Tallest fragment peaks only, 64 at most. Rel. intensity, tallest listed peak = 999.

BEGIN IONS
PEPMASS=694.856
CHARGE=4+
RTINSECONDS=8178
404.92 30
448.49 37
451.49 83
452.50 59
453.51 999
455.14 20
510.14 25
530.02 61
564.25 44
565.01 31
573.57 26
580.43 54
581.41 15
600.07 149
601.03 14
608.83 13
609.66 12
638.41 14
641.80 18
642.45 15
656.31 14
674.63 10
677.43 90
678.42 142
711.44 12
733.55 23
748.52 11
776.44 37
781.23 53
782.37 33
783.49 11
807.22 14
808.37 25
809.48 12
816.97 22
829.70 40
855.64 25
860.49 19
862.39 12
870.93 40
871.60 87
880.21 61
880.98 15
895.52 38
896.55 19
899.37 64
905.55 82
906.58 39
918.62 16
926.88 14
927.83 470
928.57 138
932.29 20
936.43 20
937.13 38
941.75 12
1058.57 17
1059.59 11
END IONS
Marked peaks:
| m/z | ion |
|---|---|
| 451.49 | y1 |
| 580.43 | y2 |
| 404.92 | y4 2+ |
| 905.55 | y5 |
| 453.51 | y5 2+ |
| 895.52 | b6 |
| 936.43 | b14 2+ |
| 600.07 | b9-H2O 2+ |
| 870.93 | b13-H2O 2+ |
| 927.83 | b14-H2O 2+ |
| 581.41 | y2 M+1 |
| 896.55 | b6 M+1 |
| 906.58 | y5 M+1 |
Best hit: [+304.2071]-AAGYDLYSAYDYTIPPMEK[+304.2071] (0.99)
Chemical formula: C116[13C]14H192N22[15N]4O38S; Monoisotopic mass: 2775.3963 Da; Backbone bonds with an ion: 5 of 18; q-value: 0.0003; Source protein: Deoxyuridine 5'-triphosphate nucleotidohydrolase, mitochondrial (DUT, P33316); Position in protein: 133-151; Protein's organism: Homo sapiens

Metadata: Species of origin: Homo sapiens. Proteolysis: trypsin. These are CID spectra acquired on Orbitrap Eclipse. Expect fragment mass errors of up to 0.5 m/z.